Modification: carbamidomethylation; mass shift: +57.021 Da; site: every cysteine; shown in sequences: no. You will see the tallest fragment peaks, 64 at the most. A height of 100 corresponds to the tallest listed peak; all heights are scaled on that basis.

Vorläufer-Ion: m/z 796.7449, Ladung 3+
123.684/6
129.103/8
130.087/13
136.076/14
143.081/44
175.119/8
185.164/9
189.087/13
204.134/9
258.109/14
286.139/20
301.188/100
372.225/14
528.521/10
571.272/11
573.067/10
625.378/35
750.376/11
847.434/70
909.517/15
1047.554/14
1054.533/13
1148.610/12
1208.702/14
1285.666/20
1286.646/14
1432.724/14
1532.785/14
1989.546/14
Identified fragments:
204.13  y2
301.19  y3
372.23  y4
750.38  y7
847.43  y8
1047.55  y10
1148.61  y11
1285.67  y12
1432.72  y13
143.08  b2
258.11  b3
129.10  y1-H2O
130.09  y1-NH3
189.09  int TS
136.08  immonium Y
ID: AADTSGQLLVFHTSLPTYNAPGK
Confidence in the match: 99%
PTMs: none
Error: +0.3 ppm
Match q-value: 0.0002
Measured neutral mass: 2387.213 Da
Stretches of unproven order: T4-V10, S14-L15, T17-N19, G22-K23

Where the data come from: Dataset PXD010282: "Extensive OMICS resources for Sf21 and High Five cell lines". Organisms in this study: Spodoptera frugiperda and Trichoplusia ni. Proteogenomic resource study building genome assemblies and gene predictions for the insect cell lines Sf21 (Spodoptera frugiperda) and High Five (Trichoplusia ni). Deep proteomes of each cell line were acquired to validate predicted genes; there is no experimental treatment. The sample: strain: High Five; material: cells; extract: tryptic peptides, high pH reversed-phase prefractionated; method: MaxQuant Andromeda peak list, HCD FTMS. Protease for the digest: trypsin. The peak lists were processed by MaxQuant, which moves fragments of known charge to their 1+ m/z.